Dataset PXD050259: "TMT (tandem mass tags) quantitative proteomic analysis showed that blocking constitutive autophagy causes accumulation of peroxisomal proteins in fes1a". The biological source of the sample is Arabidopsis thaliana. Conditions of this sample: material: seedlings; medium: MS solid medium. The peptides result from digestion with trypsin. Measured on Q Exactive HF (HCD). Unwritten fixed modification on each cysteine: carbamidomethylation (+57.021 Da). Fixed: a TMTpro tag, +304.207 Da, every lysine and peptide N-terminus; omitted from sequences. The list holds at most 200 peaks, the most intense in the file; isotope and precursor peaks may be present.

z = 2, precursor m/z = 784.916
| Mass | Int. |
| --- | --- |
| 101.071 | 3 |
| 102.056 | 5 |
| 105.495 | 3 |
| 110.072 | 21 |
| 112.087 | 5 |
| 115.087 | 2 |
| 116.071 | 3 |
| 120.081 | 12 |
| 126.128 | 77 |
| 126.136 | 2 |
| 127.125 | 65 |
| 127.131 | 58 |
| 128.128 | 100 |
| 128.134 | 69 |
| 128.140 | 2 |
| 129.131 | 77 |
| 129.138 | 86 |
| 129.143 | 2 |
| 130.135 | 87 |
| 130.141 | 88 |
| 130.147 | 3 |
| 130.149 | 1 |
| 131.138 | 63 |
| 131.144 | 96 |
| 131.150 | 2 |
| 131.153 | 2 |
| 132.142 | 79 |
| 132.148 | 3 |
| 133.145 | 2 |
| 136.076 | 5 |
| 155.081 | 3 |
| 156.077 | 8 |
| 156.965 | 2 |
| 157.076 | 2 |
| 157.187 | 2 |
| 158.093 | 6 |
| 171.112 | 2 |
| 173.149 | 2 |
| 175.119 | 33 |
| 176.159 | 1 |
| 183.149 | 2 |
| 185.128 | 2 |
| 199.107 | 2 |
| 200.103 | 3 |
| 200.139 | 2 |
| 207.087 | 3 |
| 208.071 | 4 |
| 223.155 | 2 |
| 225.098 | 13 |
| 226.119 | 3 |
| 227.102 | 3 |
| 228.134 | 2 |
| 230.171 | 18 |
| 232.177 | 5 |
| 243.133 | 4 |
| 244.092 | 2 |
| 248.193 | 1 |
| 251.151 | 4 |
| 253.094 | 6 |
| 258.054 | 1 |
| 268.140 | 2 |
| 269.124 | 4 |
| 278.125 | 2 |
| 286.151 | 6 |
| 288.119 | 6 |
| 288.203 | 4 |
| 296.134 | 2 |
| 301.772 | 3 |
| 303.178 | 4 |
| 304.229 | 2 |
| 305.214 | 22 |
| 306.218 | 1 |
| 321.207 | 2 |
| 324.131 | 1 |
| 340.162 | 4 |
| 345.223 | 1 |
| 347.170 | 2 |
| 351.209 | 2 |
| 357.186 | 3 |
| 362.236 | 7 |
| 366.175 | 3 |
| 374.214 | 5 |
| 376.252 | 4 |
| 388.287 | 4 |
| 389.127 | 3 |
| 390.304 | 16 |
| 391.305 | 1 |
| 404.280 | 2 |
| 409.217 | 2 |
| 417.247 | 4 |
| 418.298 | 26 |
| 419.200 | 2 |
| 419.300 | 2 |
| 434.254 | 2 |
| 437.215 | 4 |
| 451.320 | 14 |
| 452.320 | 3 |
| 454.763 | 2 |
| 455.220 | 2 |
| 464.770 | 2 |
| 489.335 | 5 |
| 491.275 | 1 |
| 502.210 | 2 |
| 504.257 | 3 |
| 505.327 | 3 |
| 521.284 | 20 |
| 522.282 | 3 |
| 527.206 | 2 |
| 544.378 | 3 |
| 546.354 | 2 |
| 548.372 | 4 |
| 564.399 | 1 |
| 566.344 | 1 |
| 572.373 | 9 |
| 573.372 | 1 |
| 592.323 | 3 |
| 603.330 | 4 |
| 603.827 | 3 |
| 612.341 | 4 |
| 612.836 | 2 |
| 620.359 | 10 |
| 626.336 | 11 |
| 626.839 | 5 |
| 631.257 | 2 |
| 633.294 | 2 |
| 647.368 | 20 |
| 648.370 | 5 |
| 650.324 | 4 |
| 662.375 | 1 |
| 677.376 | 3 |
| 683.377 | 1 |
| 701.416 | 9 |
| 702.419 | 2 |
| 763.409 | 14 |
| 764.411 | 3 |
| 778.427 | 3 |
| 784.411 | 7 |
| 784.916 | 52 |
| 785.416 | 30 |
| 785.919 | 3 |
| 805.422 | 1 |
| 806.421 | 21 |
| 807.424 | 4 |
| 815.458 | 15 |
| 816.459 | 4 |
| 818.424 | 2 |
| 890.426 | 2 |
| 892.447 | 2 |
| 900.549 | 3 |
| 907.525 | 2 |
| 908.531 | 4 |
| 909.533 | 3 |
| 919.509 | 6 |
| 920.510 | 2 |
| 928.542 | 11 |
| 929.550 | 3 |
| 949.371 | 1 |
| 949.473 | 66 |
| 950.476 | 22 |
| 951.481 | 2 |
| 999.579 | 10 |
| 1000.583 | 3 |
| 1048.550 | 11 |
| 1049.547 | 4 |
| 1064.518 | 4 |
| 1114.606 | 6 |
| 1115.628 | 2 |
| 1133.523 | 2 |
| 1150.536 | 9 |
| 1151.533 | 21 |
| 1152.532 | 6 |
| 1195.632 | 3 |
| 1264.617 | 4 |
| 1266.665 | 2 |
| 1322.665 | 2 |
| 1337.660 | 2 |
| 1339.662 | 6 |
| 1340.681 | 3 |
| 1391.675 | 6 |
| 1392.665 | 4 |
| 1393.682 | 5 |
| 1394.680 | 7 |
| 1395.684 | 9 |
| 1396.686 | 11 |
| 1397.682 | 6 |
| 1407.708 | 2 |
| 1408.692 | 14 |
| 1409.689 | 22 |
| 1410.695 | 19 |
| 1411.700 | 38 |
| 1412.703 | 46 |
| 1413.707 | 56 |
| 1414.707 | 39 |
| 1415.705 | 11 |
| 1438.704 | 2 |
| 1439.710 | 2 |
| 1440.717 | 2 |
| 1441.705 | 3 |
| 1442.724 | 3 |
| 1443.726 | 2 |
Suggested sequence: ISDGEIEFAQR (near certain)
Mods: only the fixed ones
Molecular formula: C62[13C]7H110N16[15N]2O23
Matched intensity: 65%
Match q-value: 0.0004
Measured neutral mass: 1567.817 Da
Residues whose order the peaks leave open: none
Fragment annotation:
175.119  y1
303.178  y2
374.214  y3
521.284  y4
650.324  y5
763.409  y6
892.447  y7
949.473  y8
1151.533  y10
418.298  b1
505.327  b2
620.359  b3
677.376  b4
806.421  b5
919.509  b6
1048.550  b7
1266.665  b9
158.093  y1-NH3
286.151  y2-NH3
357.186  y3-NH3
504.257  y4-NH3
633.294  y5-NH3
1133.523  y10-H2O
390.304  a1
778.427  a5
784.916  prec^2+
347.170  internal FAQ
389.127  internal SDGE
101.071  Imm-Q
102.056  Imm-E
112.087  Imm-R-NH3
120.081  Imm-F
305.214  cleaved tag
126.128  reporter
126.136  reporter
127.125  reporter
127.131  reporter
128.128  reporter
128.134  reporter
128.140  reporter
129.131  reporter
129.138  reporter
129.143  reporter
130.135  reporter
130.141  reporter
130.147  reporter
131.138  reporter
131.144  reporter
131.150  reporter
132.142  reporter
132.148  reporter
133.145  reporter
306.218  cleaved tag isotope
391.305  a1 isotope
419.300  b1 isotope
764.411  y6 isotope
785.416  prec^2+ isotope
785.919  prec^2+ 2nd isotope
807.424  b5 isotope
920.510  b6 isotope
950.476  y8 isotope
951.481  y8 2nd isotope
1049.547  b7 isotope
1152.532  y10 isotope